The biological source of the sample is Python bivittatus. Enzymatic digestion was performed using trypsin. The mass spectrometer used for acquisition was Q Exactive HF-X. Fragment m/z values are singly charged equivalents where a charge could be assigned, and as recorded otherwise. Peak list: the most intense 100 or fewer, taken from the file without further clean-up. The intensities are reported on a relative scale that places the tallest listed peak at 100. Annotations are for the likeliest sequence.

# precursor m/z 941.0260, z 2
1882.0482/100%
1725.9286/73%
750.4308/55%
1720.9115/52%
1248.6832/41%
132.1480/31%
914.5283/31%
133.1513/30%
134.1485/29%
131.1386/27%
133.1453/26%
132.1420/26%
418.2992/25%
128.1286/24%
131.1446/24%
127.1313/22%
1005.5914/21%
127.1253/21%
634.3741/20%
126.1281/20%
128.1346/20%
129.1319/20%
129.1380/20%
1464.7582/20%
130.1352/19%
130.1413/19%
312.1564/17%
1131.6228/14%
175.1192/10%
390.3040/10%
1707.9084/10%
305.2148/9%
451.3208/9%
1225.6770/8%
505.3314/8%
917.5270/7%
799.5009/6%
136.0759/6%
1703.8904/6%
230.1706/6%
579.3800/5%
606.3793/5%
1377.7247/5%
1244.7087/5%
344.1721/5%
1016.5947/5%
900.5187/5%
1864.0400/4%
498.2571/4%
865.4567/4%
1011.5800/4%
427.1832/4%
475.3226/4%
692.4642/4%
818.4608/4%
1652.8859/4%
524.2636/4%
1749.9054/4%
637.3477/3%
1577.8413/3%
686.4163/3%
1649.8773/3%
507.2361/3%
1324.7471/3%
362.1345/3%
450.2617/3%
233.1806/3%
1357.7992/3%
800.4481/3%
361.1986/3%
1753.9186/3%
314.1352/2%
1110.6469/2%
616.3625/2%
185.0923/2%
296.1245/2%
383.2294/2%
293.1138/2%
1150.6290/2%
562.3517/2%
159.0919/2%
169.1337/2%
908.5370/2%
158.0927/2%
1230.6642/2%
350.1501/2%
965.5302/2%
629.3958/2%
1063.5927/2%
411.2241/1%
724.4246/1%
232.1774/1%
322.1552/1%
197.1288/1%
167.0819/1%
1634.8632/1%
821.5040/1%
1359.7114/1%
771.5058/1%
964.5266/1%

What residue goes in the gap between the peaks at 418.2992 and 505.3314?
The interval measures 87.0322 and matches serine (S), residue mass 87.0320.

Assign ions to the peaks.
y1 +R at 175.1192 | y2 +W at 361.1986 | y3 +Y at 524.2636 | y4 +L at 637.3477 | y5 +L at 750.4308 | y6 +D at 865.4567 | y7 +V at 964.5266 | y8 +V at 1063.5927 | y9 +S at 1150.6290 | b1 +[TMTpro]-L at 418.2992 | b2 +S at 505.3314 | b3 +E at 634.3741 | b5 +PS at 818.4608 | b6 +V at 917.5270 | b7 +V at 1016.5947 | b8 +D at 1131.6228 | b9 +L at 1244.7087 | b10 +L at 1357.7992 | y1-NH3 at 158.0927 | y2-NH3 at 344.1721 | y3-NH3 at 507.2361 | y10-NH3 at 1230.6642 | b3-H2O at 616.3625 | b5-H2O at 800.4481 | a1 at 390.3040 | a3 at 606.3793 | int(SEP-H2O) at 296.1245 | int(SEP) at 314.1352 | int(PSVV) at 383.2294 | int(PSVVD) at 498.2571 | Y immonium at 136.0759 | W immonium at 159.0919 | cleaved tag at 305.2148 | reporter ion at 126.1281 | reporter ion at 127.1253 | reporter ion at 127.1313 | reporter ion at 128.1286 | reporter ion at 128.1346 | reporter ion at 129.1319 | reporter ion at 129.1380 | reporter ion at 130.1352 | reporter ion at 130.1413 | reporter ion at 131.1386 | reporter ion at 131.1446 | reporter ion at 132.1420 | reporter ion at 132.1480 | reporter ion at 133.1453 | reporter ion at 133.1513 | reporter ion at 134.1485

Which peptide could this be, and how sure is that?
1. [TMTpro]-LSEPSVVDLLYWR, very strong

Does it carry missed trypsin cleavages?
There are none.

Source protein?
Reticulon (RTN4, A0A9F3VZH3), residues 777 to 789.

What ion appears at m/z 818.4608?
m/z 818.4608 is b5: the first 5 residues (LSEPS), charge 1+.